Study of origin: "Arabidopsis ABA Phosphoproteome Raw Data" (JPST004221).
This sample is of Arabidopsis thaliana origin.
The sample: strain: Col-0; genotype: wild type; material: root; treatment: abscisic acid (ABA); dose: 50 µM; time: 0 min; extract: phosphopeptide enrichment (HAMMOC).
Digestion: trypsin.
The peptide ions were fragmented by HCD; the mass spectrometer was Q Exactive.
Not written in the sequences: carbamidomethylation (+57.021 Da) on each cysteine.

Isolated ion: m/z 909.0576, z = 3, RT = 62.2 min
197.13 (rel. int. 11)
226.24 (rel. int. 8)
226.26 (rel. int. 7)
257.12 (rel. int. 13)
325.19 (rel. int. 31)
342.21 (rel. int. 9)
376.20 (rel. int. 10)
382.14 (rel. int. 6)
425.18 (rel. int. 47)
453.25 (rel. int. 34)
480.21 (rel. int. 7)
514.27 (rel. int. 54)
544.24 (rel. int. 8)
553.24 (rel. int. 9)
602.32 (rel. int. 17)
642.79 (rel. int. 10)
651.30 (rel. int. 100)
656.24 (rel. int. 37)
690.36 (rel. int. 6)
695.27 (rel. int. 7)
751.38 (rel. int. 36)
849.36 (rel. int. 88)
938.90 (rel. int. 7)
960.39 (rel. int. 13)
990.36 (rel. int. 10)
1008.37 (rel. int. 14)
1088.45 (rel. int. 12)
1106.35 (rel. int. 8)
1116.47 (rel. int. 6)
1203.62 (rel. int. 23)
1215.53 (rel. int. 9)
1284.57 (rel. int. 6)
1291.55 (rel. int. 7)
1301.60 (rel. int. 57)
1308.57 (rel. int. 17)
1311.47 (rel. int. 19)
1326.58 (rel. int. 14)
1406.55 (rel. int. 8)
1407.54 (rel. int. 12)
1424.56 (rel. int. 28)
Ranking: {"VTT(ph)PSEEDSNNGLPVQQPGT(ph)PNQR": "60%", "VT(ph)TPSEEDSNNGLPVQQPGT(ph)PNQR": "20%", "VTTPS(ph)EEDSNNGLPVQQPGT(ph)PNQR": "5%"}
The fragments leave the site open.
Marked peaks, taking the likeliest candidate: 514.27 y4, 849.36 y7, 425.18 y7²⁺, 553.24 y9²⁺, 1301.60 y11, 651.30 y11²⁺, 382.14 b3, 695.27 b6, 1311.47 b12, 1424.56 b13, 751.38 y7-H3PO4, 376.20 y7-H3PO4²⁺, 960.39 y8-NH3, 480.21 y8-H2O²⁺, 1088.45 y9-NH3, 544.24 y9-H2O²⁺, 1203.62 y11-H3PO4, 1284.57 y11-NH3, 602.32 y11-H3PO4²⁺, 642.79 y11-NH3²⁺, 1326.58 b13-H3PO4, 1406.55 b13-H2O, 1407.54 b13-NH3, 197.13 internal-PV, 257.12 internal-QQ, 325.19 internal-PVQ, 453.25 internal-PVQQ